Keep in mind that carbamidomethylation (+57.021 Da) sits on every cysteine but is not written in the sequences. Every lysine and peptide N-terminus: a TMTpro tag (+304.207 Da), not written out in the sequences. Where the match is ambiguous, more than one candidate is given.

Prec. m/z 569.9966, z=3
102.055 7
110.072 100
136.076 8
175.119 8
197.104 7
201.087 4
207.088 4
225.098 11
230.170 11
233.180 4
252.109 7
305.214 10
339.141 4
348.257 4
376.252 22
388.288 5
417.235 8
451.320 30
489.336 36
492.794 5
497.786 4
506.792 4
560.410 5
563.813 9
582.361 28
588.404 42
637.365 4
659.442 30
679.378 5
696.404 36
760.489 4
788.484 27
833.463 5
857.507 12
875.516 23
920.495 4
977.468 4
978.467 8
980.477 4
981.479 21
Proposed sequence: ALVAESHNMK, very high
Mods: only the fixed ones; Chemical formula: C62[13C]14H128N16[15N]4O21S; Precursor error: +2.6 ppm; Backbone bonds with an ion: 9 of 9; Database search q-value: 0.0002; Source protein: RNA polymerase-associated protein RTF1 homolog (RTF1, Q92541); Residues whose order the peaks leave open: none
Ion assignments:
102.055 7 immonium E
110.072 100 immonium H
136.076 8 unknown
175.119 8 unknown
197.104 7 int(SH-CO)
201.087 4 int(AE)
207.088 4 int(SH-H2O)
225.098 11 int(SH)
230.170 11 unknown
233.180 4 unknown
252.109 7 int(HN)
305.214 10 cleaved tag
339.141 4 int(SHN)
348.257 4 a1
376.252 22 b1
388.288 5 unknown
417.235 8 y4++
451.320 30 y1
489.336 36 b2
492.794 5 unknown
497.786 4 b7-H2O++
506.792 4 b7++
560.410 5 a3
563.813 9 b8++
582.361 28 y2
588.404 42 b3
637.365 4 unknown
659.442 30 b4
679.378 5 y3-NH3
696.404 36 y3
760.489 4 a5
788.484 27 b5
833.463 5 y4
857.507 12 b6-H2O
875.516 23 b6
920.495 4 y5
977.468 4 unknown
978.467 8 unknown
980.477 4 unknown
981.479 21 unknown

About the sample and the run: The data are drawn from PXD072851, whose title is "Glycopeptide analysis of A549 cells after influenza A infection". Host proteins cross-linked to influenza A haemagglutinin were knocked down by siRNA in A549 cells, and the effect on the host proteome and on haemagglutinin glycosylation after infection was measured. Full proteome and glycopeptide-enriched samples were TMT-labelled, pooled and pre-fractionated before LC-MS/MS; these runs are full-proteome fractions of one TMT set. Conditions of this sample: organism: Homo sapiens; influenza A virus; strain: A549; material: cells; fraction: F14. The protease used was trypsin. Fragmented by HCD.